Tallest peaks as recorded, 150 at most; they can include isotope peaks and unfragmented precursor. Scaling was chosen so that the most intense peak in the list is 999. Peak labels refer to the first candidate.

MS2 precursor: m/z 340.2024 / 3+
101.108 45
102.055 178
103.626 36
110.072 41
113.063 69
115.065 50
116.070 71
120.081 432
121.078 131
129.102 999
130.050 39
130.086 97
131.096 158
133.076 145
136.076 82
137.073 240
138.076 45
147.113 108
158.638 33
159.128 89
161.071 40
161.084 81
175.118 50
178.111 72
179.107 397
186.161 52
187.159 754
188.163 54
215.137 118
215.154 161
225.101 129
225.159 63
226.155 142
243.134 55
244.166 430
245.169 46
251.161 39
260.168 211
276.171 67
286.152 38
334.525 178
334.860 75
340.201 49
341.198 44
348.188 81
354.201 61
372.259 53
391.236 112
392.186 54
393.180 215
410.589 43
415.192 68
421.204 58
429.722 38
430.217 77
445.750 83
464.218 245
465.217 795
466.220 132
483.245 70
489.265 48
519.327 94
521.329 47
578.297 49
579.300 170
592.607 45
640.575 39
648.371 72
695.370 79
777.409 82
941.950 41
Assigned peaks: y1 +K (147.113), y2 +P (244.166), y3 +K (372.259), y4 +F (519.327), y4(2+) (260.168), y5 +E (648.371), y6 +E (777.409), y7(2+) +L (445.750), y1-H2O (129.102), y1-NH3 (130.086), y2-H2O (226.155), b2-NH3 (225.159), b3-NH3 (354.201), b4-NH3 (483.245), a1 (101.108), parent-NH3(3+) (334.525), parent(3+) (340.201), imm. E (102.055), imm. F (120.081), y2+i (245.169), parent-NH3(3+)+i (334.860)
Ranking:
1. KLEEFKPK (prob. 0.99)
Calculated mass: 1017.5859 Da
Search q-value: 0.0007
Protein match: Cysteine proteinase inhibitor (LOC112286861, A9TIJ2)
Protein positions: 86-93
Organism: Physcomitrium patens
Measured neutral mass: 1017.585 Da
Order taken from the database: none

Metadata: The sample material stems from Physcomitrium patens. Experimental condition: material: protonema; treatment: low light; mixed genotypes: wild type background (plastid roGFP2 sensor line) and gr1 knockout. Proteins were cut into peptides with trypsin. The peptide ions were fragmented by HCD; the mass spectrometer was Q Exactive.